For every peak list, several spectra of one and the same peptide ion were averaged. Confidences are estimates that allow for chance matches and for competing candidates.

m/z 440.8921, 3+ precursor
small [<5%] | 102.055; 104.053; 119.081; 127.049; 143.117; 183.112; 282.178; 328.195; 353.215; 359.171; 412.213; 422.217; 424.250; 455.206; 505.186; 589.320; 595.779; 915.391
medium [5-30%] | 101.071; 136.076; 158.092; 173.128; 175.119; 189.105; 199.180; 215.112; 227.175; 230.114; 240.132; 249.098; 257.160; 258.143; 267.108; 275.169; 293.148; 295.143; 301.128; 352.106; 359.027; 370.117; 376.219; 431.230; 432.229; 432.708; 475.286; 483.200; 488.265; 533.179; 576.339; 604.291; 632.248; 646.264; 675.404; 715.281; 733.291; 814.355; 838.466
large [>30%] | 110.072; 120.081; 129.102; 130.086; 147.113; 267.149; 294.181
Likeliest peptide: ICEHYVTVTQK
How sure: 0.99
Other contenders: none found
Molecular formula: C58H93N15O18S
Monoisotopic mass: 1319.6544 Da
Matched intensity: 61%
Bonds covered: 9 of 10
Residues the ladder does not order: C2-E3
Ion assignments: [(147.113, "y1"), (129.102, "y1-H2O"), (110.072, "imm(H)"), (130.086, "y1-NH3"), (370.117, "internal CEH"), (604.291, "y10^2"), (376.219, "y3"), (838.466, "y7"), (488.265, "y8^2"), (136.076, "imm(Y)"), (576.339, "y5"), (675.404, "y6"), (533.179, "internal CEHY"), (258.143, "y2-NH3"), (101.071, "imm(Q)"), (249.098, "internal EH-H2O"), (267.108, "internal EH"), (230.114, "internal TQ"), (352.106, "internal CEH-H2O"), (483.200, "b4"), (475.286, "y4"), (257.160, "y2-H2O"), (275.169, "y2"), (189.105, "a2"), (646.264, "b5"), (301.128, "internal HY"), (102.055, "imm(E)"), (455.206, "a4"), (595.779, "y10-NH3^2")]

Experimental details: Sample origin: Escherichia coli. Peptide fragmentation: HCD.